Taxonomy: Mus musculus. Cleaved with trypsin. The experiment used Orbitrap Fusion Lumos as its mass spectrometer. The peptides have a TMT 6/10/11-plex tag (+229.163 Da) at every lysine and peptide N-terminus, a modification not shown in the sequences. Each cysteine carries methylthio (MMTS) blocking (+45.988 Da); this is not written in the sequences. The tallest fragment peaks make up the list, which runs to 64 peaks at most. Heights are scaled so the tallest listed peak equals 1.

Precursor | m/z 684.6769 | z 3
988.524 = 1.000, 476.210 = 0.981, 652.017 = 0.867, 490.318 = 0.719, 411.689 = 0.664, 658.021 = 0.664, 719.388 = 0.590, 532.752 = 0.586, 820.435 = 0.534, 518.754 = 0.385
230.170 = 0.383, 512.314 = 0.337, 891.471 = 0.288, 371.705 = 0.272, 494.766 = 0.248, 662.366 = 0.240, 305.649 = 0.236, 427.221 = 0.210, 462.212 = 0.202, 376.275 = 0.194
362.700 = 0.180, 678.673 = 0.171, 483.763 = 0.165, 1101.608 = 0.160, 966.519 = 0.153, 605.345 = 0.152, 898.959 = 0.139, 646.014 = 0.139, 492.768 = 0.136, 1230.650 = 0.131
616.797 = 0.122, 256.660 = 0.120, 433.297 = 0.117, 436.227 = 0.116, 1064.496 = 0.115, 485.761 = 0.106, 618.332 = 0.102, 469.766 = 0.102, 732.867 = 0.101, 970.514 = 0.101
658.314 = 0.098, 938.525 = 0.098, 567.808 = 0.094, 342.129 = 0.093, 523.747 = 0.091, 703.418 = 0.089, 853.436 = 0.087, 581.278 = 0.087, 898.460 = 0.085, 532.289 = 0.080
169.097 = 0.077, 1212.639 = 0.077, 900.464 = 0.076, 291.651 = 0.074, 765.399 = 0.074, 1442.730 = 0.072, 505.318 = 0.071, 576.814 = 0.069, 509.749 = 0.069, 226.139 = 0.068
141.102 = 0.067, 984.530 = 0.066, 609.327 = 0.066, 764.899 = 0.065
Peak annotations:
m/z 376.28: y1
m/z 433.30: y2
m/z 490.32: y3
m/z 605.35: y4
m/z 662.37: y5
m/z 719.39: y6
m/z 820.44: y7
m/z 891.47: y8
m/z 988.52: y9
m/z 494.77: y9(2+)
m/z 1101.61: y10
m/z 1230.65: y11
m/z 1442.73: y13
m/z 305.65: b3(2+)
m/z 411.69: b5(2+)
m/z 476.21: b6(2+)
m/z 1064.50: b7
m/z 532.75: b7(2+)
m/z 581.28: b8(2+)
m/z 616.80: b9(2+)
m/z 970.51: y9-H2O
m/z 485.76: y9-H2O(2+)
m/z 1212.64: y11-H2O
m/z 512.31: b3-H3PO4
m/z 256.66: b3-H3PO4(2+)
m/z 362.70: b5-H3PO4(2+)
m/z 853.44: b6-H3PO4
m/z 427.22: b6-H3PO4(2+)
m/z 966.52: b7-H3PO4
m/z 483.76: b7-H3PO4(2+)
m/z 523.75: b7-H2O(2+)
m/z 532.29: b8-H3PO4(2+)
m/z 567.81: b9-H3PO4(2+)
m/z 618.33: b10-H3PO4(2+)
m/z 658.31: b10-H2O(2+)
m/z 732.87: b13-H3PO4(2+)
m/z 652.02: prec-H3PO4(3+)
m/z 678.67: prec-H2O(3+)
m/z 141.10: int. PA-CO
m/z 169.10: int. PA
m/z 342.13: int. PDE
m/z 230.17: intact tag
Best match: GRS(+79.97)PDELPATGGDGGK (0.99)
Modified residues: phosphorylation on S3; Theoretical neutral mass: 2051.0090 Da; Precursor error: -0.1 ppm; Intensity explained: 78%; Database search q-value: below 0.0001; Measured neutral mass: 2051.009 Da; Order not fixed by the main ion series: G1-S3, P4-D5